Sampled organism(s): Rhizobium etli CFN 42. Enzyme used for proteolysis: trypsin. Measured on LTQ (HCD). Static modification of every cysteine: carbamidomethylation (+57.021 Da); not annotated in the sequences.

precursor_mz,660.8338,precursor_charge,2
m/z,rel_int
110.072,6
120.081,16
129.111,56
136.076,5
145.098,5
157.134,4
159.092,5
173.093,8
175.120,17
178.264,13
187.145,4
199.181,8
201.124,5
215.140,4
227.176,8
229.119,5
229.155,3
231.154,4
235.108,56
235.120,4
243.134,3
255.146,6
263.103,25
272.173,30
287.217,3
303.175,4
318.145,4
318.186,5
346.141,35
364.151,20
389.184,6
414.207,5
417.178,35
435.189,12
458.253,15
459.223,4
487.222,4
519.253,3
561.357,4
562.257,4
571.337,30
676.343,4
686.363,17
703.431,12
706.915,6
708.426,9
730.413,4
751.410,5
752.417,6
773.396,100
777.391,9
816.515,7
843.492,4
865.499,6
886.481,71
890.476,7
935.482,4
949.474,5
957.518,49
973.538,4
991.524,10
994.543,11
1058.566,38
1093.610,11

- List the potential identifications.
  DFTAISDLWPR
Posterior probability: 0.99
Next best: n/a

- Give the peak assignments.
  F immonium: 120.081
internal TA-CO: 145.098
W immonium: 159.092
internal TA: 173.093
y1: 175.120
internal IS: 201.124
internal DL: 229.119
a2: 235.108
y2-NH3: 255.146
b2: 263.103
y2: 272.173
b3-H2O: 346.141
b3: 364.151
b4-H2O: 417.178
b4: 435.189
y3: 458.253
y4: 571.337
y5: 686.363
y6: 773.396
y7: 886.481
y8: 957.518
y9: 1058.566

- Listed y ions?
  y1, y2, y3, y4, y5, y6, y7, y8 and y9.

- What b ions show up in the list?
  b2, b3 and b4.